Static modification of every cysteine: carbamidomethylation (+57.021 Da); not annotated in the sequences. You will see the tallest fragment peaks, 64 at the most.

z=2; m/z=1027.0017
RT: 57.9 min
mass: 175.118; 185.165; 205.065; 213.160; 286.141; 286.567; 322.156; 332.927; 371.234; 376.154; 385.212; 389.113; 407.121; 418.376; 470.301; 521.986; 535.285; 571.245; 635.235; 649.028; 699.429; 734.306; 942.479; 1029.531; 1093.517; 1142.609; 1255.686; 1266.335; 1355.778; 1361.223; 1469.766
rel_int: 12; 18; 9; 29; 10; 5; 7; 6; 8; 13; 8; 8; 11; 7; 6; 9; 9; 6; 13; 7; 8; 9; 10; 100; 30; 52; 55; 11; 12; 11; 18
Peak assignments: {"y1 +R": 175.12, "y2 +M(+15.99)": 322.16, "y9": 1093.52, "b3 +DLM(+15.99)": 376.15, "b6 +GSD": 635.24, "b7 +V": 734.31, "y9-CH4SO": 1029.53, "b9-H2O": 942.48}
Peptide: DLM(+15.99)GSDVLISDQSLQIM(+15.99)R
Assignment confidence: highly likely, 90%
Modifications: oxidation on M3 and oxidation on M17
Molecular formula: C84H145N23O32S2
Monoisotopic mass: 2051.9867 Da
Precursor error: +1.0 ppm
Bonds covered: 6 of 17
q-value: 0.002
Protein match: Adenylate/guanylate cyclase catalytic (TPE_0017, S5ZR62)
Order taken from the database: D1-M3, G4-D6, S10-I16

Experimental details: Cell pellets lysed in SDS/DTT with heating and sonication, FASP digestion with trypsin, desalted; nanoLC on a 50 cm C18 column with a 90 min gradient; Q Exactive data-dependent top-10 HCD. Sample conditions: organism: Treponema pedis; material: cell pellet. The protease here was trypsin. Source instrument: Q Exactive.